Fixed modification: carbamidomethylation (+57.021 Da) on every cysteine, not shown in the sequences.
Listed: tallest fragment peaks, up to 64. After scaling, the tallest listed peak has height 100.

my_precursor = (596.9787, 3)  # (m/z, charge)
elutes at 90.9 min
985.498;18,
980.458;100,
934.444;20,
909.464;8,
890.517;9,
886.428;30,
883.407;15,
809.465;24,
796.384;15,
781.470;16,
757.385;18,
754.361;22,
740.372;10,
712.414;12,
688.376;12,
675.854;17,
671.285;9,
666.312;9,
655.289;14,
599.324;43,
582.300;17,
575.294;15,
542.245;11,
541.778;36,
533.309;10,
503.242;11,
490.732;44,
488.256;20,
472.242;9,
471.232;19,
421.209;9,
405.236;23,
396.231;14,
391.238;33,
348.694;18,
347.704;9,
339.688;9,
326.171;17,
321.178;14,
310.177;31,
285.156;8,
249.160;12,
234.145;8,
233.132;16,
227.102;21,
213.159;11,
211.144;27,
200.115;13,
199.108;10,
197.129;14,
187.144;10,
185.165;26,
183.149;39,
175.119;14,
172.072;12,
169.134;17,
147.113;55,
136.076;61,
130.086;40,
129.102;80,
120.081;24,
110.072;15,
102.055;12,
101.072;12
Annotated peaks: 147.113 (y1 +K); 310.177 (y2 +Y); 655.289 (y5 +TDE); 754.361 (y6 +V); 883.407 (y7 +E); 980.458 (y8 +P); 490.732 (y8++); 200.115 (b1 +[+43.0058]-R); 471.232 (b4 +SPS); 599.324 (b5 +K); 348.694 (b6++ +P); 809.465 (b7 +L); 405.236 (b7++); 675.854 (b12++); 740.372 (b13++ +E); 129.102 (y1-H2O); 130.086 (y1-NH3); 421.209 (y3-H2O); 582.300 (b5-NH3); 339.688 (b6-H2O++); 396.231 (b7-H2O++); 781.470 (a7); 183.149 (internal PL-CO); 199.108 (internal PE-CO); 211.144 (internal PL); 227.102 (internal PE); 326.171 (internal PEV); 542.245 (internal PEVTD); 671.285 (internal PEVTDE); 102.055 (imm. E); 136.076 (imm. Y)
Peptide call: [+43.0058]-RSPSKPLPEVTDEYK (prob. 0.99)
Modified residues: carbamylation on the N-terminus | Precursor error: +5.0 ppm | Bond coverage: 11 of 14 | Protein: Lupus La protein (SSB, P05455) | Protein positions: 91-105 | Organism: Homo sapiens

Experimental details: The origin of the sample is Homo sapiens. The proteins underwent trypsin digestion. Fragmentation was carried out by HCD.